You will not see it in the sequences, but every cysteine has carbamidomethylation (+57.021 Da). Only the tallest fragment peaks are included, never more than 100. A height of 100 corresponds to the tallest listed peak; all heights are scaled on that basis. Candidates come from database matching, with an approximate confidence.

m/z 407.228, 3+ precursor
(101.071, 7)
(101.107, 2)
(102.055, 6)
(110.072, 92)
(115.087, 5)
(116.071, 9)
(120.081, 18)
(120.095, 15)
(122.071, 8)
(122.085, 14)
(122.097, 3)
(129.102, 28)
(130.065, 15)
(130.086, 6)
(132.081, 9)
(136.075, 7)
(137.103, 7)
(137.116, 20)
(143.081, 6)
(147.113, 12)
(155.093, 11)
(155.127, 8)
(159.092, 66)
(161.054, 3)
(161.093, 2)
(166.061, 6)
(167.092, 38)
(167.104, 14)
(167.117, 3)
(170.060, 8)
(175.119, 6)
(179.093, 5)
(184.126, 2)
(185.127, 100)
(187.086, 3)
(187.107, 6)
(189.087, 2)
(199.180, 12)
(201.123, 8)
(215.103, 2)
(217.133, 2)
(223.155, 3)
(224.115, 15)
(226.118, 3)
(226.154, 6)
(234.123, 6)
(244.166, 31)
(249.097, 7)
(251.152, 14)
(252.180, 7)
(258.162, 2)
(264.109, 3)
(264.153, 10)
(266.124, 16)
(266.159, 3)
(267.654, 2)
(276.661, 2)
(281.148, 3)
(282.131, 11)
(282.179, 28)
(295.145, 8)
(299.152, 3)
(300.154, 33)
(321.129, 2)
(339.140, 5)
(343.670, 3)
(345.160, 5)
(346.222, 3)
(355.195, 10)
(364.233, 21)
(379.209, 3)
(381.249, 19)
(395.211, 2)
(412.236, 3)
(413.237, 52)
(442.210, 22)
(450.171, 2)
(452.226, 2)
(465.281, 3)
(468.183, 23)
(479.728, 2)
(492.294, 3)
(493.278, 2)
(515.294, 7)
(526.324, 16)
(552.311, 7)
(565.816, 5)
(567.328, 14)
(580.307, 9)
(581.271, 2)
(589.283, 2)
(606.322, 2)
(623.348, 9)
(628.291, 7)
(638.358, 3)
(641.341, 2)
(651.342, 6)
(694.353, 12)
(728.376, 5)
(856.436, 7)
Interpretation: LIHQSDIIDR[+10.0083] 98%
Mods: a heavy SILAC label on R10
Elemental formula: C46[13C]6H88N12[15N]4O17
Theoretical neutral mass: 1218.6596 Da
Matched intensity: 36%
Backbone bonds with an ion: 7 of 9
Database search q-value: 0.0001
Precursor neutral mass: 1218.662 Da
Peaks accounted for: immonium Q = 101.07 | immonium H = 110.07 | y1-H2O = 167.12 | y1 = 185.13 | a2 = 199.18 | y2 = 300.15 | b3-H2O = 346.22 | b3 = 364.23 | int(IHQ) = 379.21 | b7-H2O 2+ = 395.21 | y3 = 413.24 | int(HQSD) = 468.18 | b4 = 492.29 | y4 = 526.32 | y5-H2O = 623.35 | y5 = 641.34 | b6 = 694.35 | y6 = 728.38 | y7 = 856.44

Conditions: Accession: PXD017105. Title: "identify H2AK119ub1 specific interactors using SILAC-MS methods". The biological material was derived from Homo sapiens. Recorded for this sample: strain: HEK293T; material: nuclear extract pull-down; extract: mononucleosome pull-down, in-gel digest; bait: H2AK119ub1 mononucleosome and unmodified H2A mononucleosome mixed. Digestion of the proteins employed trypsin. Spectra were recorded on Q Exactive using HCD fragmentation.